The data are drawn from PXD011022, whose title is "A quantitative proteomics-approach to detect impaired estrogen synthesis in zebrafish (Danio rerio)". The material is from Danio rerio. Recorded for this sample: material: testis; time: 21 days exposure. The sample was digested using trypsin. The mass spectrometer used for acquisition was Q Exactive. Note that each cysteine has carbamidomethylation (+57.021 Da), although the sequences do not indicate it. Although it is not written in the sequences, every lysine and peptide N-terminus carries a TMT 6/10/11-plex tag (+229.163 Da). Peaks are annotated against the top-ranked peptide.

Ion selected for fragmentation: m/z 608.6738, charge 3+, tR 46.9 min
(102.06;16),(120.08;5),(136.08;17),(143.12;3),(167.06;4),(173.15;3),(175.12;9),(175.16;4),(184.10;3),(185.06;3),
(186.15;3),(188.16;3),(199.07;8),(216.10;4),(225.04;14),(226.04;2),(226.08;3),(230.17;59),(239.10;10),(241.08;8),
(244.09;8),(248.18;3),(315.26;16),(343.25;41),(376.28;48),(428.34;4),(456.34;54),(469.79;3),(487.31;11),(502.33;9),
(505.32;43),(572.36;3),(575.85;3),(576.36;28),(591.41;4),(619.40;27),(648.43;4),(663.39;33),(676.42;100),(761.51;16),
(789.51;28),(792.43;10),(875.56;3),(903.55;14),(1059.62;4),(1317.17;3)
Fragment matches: 376.28 [y1] | 505.32 [y2] | 576.36 [y3] | 663.39 [y4] | 792.43 [y5] | 343.25 [b1] | 456.34 [b2] | 619.40 [b3] | 676.42 [b4] | 789.51 [b5] | 903.55 [b6] | 487.31 [y2-H2O] | 315.26 [a1] | 428.34 [a2] | 591.41 [a3] | 648.43 [a4] | 761.51 [a5] | 875.56 [a6] | 216.10 [int(NE-CO)] | 226.08 [int(NE-H2O)] | 244.09 [int(NE)] | 102.06 [imm. E] | 136.08 [imm. Y] | 230.17 [intact tag]
Proposed sequence: LIYGLNEESAEK
Conf.: 99%
Molecular formula: C76[13C]8H136N16[15N]2O26
Monoisotopic mass: 1823.0082 Da
Error: -4.7 ppm
Intensity explained: 84%